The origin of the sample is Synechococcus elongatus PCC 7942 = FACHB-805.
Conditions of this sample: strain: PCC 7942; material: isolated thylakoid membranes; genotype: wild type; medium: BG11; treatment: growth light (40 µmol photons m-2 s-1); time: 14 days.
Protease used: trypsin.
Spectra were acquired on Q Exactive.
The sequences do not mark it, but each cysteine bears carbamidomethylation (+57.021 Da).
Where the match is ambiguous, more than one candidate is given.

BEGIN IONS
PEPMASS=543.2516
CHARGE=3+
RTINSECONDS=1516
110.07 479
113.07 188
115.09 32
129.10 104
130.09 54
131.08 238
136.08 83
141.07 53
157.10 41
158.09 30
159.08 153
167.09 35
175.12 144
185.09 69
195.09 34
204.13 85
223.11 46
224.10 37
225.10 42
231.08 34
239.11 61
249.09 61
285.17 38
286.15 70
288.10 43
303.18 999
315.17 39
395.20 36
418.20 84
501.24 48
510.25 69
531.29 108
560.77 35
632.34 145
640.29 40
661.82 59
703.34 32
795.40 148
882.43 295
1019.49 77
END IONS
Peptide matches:
1) GTM[Oxidation]TTTHSYTLDQR, probability 99%
Mods: oxidation on M3
Chemical formula: C66H106N20O26S
Theoretical neutral mass: 1626.7308 Da
Bond coverage: 11 of 13
Precursor neutral mass: 1626.733 Da
Order not fixed by the main ion series: G1-T2
Labelled peaks:
175.12	y1
303.18	y2
418.20	y3
531.29	y4
632.34	y5
795.40	y6
882.43	y7
1019.49	y8
510.25	y8++
560.77	y9++
661.82	y11++
159.08	b2
158.09	y1-NH3
285.17	y2-H2O
286.15	y2-NH3
501.24	y8-H2O++
141.07	b2-H2O
288.10	b3-H2O
131.08	a2
225.10	int. HS
231.08	int. TM[Oxidation]-H2O
239.11	int. TH
249.09	int. TM[Oxidation]
110.07	immonium H
136.08	immonium Y